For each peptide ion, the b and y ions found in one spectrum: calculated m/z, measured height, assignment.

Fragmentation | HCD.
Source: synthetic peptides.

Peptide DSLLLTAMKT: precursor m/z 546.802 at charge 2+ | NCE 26
120.066/17 [y1] 203.066/28 [b2] 248.160/38 [y2] 316.150/83 [b3] 332.689/1 [y6++] 379.201/13 [y3] 389.231/5 [y7++] 429.234/61 [b4]
445.773/10 [y8++] 450.238/23 [y4] 542.318/16 [b5] 551.286/76 [y5] 643.366/7 [b6] 664.370/100 [y6] 714.403/6 [b7] 777.454/66 [y7]
845.444/5 [b8] 890.538/15 [y8]

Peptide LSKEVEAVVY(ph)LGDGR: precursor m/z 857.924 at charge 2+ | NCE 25
175.119/11 [y1] 232.140/60 [y2] 329.218/18 [b3] 404.189/22 [y4] 458.261/42 [b4] 517.273/14 [y5] 557.329/52 [b5] 686.372/23 [b6]
757.409/41 [b7] 757.866/69 [y13++] 760.303/69 [y6] 801.382/23 [y14++] 856.477/61 [b8] 859.371/100 [y7] 955.546/24 [b9] 958.439/67 [y8]
1029.476/65 [y9] 1158.519/76 [y10] 1198.576/17 [b10] 1257.588/25 [y11] 1483.708/17 [b13]

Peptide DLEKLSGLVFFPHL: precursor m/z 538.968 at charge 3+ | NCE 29
132.102/2 [y1] 229.118/9 [b2] 257.145/2 [y4++] 269.161/27 [y2] 330.679/15 [y5++] 358.161/2 [b3] 366.214/100 [y3] 372.200/1 [b7++]
380.213/6 [y6++] 428.742/3 [b8++] 478.277/1 [b9++] 486.256/3 [b4] 513.282/31 [y4] 599.340/5 [b5] 629.371/6 [y11++] 660.350/83 [y5]
686.372/3 [b6] 693.893/12 [y12++] 743.393/36 [b7] 759.419/21 [y6] 856.477/67 [b8] 955.546/13 [b9] 1102.614/2 [b10] 1129.641/1 [y10]